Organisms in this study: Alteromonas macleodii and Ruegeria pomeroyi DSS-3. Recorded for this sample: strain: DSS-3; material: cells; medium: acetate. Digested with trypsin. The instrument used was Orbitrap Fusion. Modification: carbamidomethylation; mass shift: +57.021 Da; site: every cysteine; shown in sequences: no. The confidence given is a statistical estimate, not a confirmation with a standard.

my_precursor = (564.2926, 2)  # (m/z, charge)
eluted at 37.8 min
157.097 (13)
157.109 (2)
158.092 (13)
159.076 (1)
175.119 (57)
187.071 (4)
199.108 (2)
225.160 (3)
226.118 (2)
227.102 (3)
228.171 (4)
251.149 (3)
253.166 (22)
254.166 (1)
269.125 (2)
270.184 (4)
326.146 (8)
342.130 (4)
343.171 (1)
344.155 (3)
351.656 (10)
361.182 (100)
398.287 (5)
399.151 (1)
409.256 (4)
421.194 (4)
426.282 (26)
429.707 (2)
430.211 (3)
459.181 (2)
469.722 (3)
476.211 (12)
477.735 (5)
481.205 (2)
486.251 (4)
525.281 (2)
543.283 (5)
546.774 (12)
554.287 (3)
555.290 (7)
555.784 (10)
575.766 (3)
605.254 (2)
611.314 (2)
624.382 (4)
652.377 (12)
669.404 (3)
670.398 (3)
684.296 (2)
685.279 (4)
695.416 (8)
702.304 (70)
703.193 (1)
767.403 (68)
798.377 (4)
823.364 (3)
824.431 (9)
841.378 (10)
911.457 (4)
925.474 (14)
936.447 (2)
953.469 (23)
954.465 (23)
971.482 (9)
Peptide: GVLRPEDGER
Conf.: 99%
Chemical formula: C46H78N16O17
Calculated monoisotopic mass: 1126.5731 Da
Explained intensity: 87%
Protein: FMN-dependent alpha-hydroxy acid dehydrogenase family protein (SPO1172, Q5LU86)
Order taken from the database: G1-V2
Peak annotations:
y3	361.182
y6	702.304
b7	767.403
y1	175.119
b4	426.282
y8-NH3	954.465
b9	953.469
b5-H2O^2	253.166
a9	925.474
y1-NH3	158.092
b2	157.097
b6	652.377
y4	476.211
y6^2	351.656
y7-NH3	841.378
parent-NH3^2	555.784
b8	824.431
y8	971.482
parent-H2O^2	555.290
y8-NH3^2	477.735
a4	398.287
int(GE)	187.071
y6-NH3	685.279
a6	624.382
b3	270.184
y8^2	486.251
y7-NH3^2	421.194
int(PED)	342.130
b4-NH3	409.256
y3-NH3	344.155
int(PE)	227.102
y1-H2O	157.109
y6-H2O	684.296
y4-NH3	459.181
y5	605.254
y7^2	429.707
b9-NH3	936.447
int(PE-CO)	199.108
int(GE-CO)	159.076
int(PEDG)	399.151
y3-H2O	343.171